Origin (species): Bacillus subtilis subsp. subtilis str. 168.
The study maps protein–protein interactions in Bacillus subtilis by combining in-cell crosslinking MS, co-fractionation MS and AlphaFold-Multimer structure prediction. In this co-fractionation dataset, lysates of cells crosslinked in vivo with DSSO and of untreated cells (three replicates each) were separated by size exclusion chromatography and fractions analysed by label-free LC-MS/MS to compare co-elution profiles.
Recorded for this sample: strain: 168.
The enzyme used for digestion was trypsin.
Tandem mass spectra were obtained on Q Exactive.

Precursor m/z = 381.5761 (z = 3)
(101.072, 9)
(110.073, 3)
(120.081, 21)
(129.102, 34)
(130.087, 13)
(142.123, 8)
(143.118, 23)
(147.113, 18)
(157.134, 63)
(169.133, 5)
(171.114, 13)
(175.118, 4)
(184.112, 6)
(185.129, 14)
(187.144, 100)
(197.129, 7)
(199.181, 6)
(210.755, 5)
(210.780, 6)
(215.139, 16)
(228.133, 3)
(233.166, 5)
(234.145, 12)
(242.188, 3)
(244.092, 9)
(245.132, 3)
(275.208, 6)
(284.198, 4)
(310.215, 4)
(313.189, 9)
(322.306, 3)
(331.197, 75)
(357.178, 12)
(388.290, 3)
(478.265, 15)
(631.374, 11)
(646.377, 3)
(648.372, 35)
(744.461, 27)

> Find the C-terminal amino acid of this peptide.
K = lysine.

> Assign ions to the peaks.
129.10 (y1-H2O) | 130.09 (y1-NH3) | 147.11 (y1) | 157.13 (a2) | 185.13 (b2) | 275.21 (y2) | 357.18 (int LNE) | 388.29 (y3) | 631.37 (y5) | 744.46 (y6)

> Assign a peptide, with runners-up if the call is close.
  ALTILNELKK [0.99]

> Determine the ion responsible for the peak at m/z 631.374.
m/z 631.374 is assigned as y5, that is, the last 5 residues (NELKK), charge 1+.